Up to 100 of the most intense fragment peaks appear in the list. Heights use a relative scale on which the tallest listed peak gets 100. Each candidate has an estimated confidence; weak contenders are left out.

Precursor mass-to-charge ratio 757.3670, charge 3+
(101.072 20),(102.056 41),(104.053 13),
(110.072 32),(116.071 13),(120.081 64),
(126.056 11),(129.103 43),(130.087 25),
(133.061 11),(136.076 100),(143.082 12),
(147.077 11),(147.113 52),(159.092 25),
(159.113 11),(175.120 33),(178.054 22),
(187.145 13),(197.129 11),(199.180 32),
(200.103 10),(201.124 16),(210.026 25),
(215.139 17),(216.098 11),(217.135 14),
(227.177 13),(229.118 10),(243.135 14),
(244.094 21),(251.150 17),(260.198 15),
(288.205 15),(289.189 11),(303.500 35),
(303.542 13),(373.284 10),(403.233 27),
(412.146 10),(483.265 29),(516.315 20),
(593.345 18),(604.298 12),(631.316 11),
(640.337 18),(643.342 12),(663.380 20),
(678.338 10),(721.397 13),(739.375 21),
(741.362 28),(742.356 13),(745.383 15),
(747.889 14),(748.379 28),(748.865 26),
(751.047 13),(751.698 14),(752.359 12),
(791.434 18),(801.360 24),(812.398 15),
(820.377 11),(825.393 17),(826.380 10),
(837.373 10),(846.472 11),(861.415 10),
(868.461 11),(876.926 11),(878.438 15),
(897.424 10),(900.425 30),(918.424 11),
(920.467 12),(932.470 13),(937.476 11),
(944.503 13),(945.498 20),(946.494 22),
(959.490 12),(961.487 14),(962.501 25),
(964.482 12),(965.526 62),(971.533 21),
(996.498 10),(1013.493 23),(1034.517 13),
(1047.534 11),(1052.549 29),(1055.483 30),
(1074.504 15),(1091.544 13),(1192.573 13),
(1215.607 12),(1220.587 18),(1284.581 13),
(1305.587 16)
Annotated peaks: 175.120 is y1 +R, 288.205 is y2 +L, 593.345 is y5 +AAY, 721.397 is y6 +Q, 868.461 is y7 +F, 965.526 is y8 +P, 483.265 is y8++, 1052.549 is y9 +S, 1215.607 is y10 +Y, 251.150 is b2 +HL, 741.362 is b6, 812.398 is b7 +A, 1055.483 is b9 +QD, 1305.587 is b11 +YS, 751.698 is prec-NH3+++, 101.072 is imm(Q), 102.056 is imm(E), 110.072 is imm(H), 120.081 is imm(F), 136.076 is imm(Y)
Likeliest peptide: HLFVDEAQDYSPFQAAYLR [0.99]
Modified residues: none
Formula: C105H148N26O31
Precursor mass error: -0.5 ppm
Intensity explained: 31%
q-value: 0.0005
Residues whose order the peaks leave open: H1-L2, F3-E6, Q8-D9, A15-Y17

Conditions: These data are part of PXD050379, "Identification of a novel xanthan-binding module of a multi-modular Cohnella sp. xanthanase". Material from Cohnella sp. was analysed. The protease used was trypsin. The instrument was Q Exactive HF, and the fragmentation method was HCD.